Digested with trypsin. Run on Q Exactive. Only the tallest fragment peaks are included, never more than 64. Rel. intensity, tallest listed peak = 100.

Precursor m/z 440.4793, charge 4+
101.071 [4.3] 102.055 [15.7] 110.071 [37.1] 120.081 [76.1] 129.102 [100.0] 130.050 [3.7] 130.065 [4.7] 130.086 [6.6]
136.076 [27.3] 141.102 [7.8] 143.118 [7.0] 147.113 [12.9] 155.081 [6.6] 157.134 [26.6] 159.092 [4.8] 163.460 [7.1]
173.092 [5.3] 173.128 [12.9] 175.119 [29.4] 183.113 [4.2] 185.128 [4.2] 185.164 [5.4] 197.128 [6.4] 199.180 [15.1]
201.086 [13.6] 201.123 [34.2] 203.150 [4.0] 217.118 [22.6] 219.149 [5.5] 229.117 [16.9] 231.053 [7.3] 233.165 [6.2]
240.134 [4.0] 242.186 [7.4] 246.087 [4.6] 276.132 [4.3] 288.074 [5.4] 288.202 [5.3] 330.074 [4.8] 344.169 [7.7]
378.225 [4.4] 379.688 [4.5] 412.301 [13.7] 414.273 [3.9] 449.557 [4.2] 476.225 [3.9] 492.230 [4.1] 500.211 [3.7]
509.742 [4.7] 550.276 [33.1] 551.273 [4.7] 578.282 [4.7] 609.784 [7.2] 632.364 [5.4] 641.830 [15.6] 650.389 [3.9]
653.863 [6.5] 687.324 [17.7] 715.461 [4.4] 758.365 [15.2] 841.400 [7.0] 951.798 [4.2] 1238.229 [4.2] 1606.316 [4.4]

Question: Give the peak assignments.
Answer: {"y(1)": 175.119, "y(5)": 550.276, "y(6)": 687.324, "y(6)²⁺": 344.169, "y(7)": 758.365, "y(7)²⁺": 379.688, "y(9)²⁺": 509.742, "y(11)²⁺": 609.784, "y(12)³⁺": 449.557, "b(2)": 229.117, "y(4)-NH3": 476.225, "y(8)-CH4SO": 841.400, "a(2)": 201.123, "E immonium": 102.055, "H immonium": 110.071, "F immonium": 120.081}

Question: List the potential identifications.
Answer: VEAIKEALM(+15.99)AHGFGNR
Estimated confidence: high

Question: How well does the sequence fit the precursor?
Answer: Referenced to the computed m/z of 440.4793, the error is -0.1 ppm.

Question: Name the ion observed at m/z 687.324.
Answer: m/z 687.324 is assigned as y(6), that is, the last 6 residues (HGFGNR), charge 1+.